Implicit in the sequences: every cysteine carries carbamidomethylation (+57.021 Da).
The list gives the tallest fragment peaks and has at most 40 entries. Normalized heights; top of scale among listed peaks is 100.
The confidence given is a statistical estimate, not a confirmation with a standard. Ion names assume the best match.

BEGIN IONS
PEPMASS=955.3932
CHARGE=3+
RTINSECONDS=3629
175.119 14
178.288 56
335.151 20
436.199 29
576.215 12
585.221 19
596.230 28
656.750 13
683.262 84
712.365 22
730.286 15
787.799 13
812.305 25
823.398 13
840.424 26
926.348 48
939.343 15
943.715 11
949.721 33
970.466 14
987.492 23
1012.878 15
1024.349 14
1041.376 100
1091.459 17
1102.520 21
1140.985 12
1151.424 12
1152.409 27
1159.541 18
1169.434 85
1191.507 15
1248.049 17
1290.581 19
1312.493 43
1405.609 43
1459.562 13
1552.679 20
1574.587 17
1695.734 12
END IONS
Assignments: 1041.38 -> y8 | 1169.43 -> y9 | 683.26 -> y5 | 926.35 -> y7 | 1405.61 -> b12 | 1312.49 -> y10 | 949.72 -> parent-NH3 3+ | 436.20 -> y3 | 596.23 -> y4 | 1152.41 -> y9-NH3 | 840.42 -> b7 | 812.31 -> y6 | 987.49 -> b8 | 712.37 -> b6 | 1102.52 -> b9 | 1552.68 -> b13 | 335.15 -> y2 | 585.22 -> y9 2+ | 1290.58 -> b11 | 1159.54 -> b10 | 1574.59 -> y12 | 1012.88 -> y16 2+ | 730.29 -> y11 2+ | 939.34 -> y15 2+ | 175.12 -> y1 | 1024.35 -> y8-NH3 | 970.47 -> b8-NH3 | 656.75 -> y10 2+ | 787.80 -> y12 2+ | 1459.56 -> y11 | 823.40 -> b7-NH3 | 576.22 -> y9-H2O 2+ | 1151.42 -> y9-H2O | 1695.73 -> b14
Leading candidate: IINENQQFDGMDFE[+14.0157]QDNESCTCR
P(correct): 90%
Other possibilities: none in contention
Elemental formula: C115H174N34O46S3
Mass error: +3.3 ppm
Intensity explained: 88%
Cleavages seen: 17 of 22
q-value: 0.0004

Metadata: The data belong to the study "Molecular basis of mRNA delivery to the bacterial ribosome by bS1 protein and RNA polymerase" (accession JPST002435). The sample was obtained from Escherichia coli. Conditions of this sample: fraction: peptide SEC fraction 8. Enzyme: trypsin. Spectra were acquired by HCD fragmentation; the instrument was Orbitrap Fusion Lumos.